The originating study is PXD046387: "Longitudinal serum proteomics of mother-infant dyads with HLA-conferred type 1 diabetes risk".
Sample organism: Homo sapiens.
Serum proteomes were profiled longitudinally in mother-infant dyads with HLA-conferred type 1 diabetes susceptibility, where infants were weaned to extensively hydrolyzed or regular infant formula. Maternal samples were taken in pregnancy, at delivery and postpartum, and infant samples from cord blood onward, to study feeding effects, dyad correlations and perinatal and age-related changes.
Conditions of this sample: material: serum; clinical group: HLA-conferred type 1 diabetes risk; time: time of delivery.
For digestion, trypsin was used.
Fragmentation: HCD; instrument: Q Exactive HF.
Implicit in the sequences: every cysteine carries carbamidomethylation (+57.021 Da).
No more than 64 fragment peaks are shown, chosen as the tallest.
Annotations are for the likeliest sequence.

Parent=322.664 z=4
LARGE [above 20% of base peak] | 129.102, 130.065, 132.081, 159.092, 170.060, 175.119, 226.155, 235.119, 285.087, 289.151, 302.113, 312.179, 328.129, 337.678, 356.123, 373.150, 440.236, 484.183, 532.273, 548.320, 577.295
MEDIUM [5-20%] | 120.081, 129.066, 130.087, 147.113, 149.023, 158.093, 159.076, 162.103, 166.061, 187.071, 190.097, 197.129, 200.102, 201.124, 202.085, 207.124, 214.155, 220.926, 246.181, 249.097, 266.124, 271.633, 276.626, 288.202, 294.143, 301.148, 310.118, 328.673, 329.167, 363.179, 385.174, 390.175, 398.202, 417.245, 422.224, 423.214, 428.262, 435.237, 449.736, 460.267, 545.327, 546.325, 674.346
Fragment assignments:
y1-NH3 158.093
int(DA-CO) 159.076
Imm-W 159.092
y1 175.119
int(DA) 187.071
int(AQ) 200.102
int(PH-CO) 207.124
int(PH) 235.119
int(HQ) 266.124
y4++ 289.151
b2 302.113
y2 312.179
y5-NH3++ 329.167
y5++ 337.678
int(PHQ) 363.179
b3 373.150
y3-H2O 422.224
y3-NH3 423.214
y3 440.236
y7-NH3++ 449.736
b4-NH3 484.183
y4 577.295
y5 674.346
Best match: WDAQIPHQHR - near certain, 99%
Chemical formula: C57H82N20O15
Share of listed intensity explained: 55%
Bonds covered: 7 of 9
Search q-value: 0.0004
Protein match: Hepatocyte growth factor-like protein (MST1, P26927)
Taxon: Homo sapiens
Measured neutral mass: 1286.627 Da